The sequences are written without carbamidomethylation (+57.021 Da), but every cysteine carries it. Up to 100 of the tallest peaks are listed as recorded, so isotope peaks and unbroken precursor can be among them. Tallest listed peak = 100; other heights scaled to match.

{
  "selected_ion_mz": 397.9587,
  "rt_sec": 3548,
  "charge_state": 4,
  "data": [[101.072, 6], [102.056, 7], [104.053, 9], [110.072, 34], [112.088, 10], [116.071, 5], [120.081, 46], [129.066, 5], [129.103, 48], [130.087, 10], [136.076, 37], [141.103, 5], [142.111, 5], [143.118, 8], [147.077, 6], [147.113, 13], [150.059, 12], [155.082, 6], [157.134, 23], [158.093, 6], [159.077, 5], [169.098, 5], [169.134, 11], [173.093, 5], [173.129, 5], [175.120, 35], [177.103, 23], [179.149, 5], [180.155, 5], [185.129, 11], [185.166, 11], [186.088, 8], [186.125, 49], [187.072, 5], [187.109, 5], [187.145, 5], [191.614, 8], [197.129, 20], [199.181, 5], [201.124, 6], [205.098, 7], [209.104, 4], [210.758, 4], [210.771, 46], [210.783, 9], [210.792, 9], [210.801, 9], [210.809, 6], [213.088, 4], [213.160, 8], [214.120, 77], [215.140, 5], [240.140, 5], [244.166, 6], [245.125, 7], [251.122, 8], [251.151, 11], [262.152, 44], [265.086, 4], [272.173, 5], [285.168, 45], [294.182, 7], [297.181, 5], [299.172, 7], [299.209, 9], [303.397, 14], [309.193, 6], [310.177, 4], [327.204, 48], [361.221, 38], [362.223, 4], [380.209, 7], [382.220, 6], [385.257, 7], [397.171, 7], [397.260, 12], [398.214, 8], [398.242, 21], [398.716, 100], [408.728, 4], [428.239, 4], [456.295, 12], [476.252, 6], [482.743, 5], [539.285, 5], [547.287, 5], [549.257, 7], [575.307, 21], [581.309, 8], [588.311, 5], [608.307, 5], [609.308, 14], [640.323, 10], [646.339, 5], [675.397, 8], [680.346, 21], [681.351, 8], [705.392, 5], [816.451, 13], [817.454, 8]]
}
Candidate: KFEAAEAHSSGLVSR (confidence 0.99)
PTMs: none
Chemical formula: C68H109N21O23
Monoisotopic mass: 1587.8005 Da
Matched intensity: 20%
Bond coverage: 6 of 14
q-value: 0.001
Source protein: Delta(3,5)-Delta(2,4)-dienoyl-CoA isomerase, mitochondrial (Dmel\CG9577, Q9W5W8)
Residues: 217-231
Species: Drosophila melanogaster
Peak assignments:
- y1, 175.120
- y2, 262.152
- y3, 361.221
- y7, 705.392
- b4, 476.252
- b5, 547.287
- y1-NH3, 158.093
- y2-NH3, 245.125
- y4-H2O, 456.295
- b11-H2O 2+, 549.257
- imm E, 102.056
- imm H, 110.072
- imm R-NH3, 112.088
- imm F, 120.081
- y3 isotope, 362.223

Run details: Source species: Drosophila melanogaster. Cleaved with trypsin. Fragmentation method: HCD.